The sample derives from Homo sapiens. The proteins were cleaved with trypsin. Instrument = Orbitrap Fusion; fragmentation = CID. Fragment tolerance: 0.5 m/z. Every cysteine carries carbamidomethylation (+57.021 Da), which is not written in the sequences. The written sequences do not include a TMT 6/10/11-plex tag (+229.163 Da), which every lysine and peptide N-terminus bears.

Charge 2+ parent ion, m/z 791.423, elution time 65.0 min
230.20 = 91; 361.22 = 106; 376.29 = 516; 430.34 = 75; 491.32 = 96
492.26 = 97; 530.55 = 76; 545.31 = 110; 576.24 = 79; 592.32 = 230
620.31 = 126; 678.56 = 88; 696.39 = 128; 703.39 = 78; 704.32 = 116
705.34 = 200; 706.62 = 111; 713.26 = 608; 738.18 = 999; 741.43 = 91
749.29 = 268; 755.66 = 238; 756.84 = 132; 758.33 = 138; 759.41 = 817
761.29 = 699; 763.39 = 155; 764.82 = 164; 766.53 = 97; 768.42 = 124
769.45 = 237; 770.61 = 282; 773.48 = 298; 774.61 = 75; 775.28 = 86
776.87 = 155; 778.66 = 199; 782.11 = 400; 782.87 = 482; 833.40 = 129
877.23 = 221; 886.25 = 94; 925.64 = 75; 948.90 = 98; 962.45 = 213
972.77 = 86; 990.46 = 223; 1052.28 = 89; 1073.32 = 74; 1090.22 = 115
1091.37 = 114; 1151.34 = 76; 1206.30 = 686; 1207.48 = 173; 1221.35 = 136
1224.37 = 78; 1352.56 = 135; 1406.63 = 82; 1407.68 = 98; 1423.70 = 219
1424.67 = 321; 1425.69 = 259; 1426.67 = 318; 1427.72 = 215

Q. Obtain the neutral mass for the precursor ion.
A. The expression (m/z − 1.00728) × 2 evaluates to 1580.831 Da.

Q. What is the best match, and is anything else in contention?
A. MMQEQITDK
Confidence: 99%

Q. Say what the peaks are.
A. [(361.22, "b1"), (376.29, "y1"), (491.32, "y2"), (492.26, "b2"), (592.32, "y3"), (620.31, "b3"), (705.34, "y4"), (749.29, "b4"), (782.11, "parent-H2O++"), (833.40, "y5"), (877.23, "b5"), (962.45, "y6"), (990.46, "b6"), (1073.32, "b7-H2O")]

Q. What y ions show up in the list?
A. y1, y2, y3, y4, y5 and y6.

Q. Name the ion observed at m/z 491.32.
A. m/z 491.32 corresponds to y2, i.e. the last 2 residues (DK), charge 1+.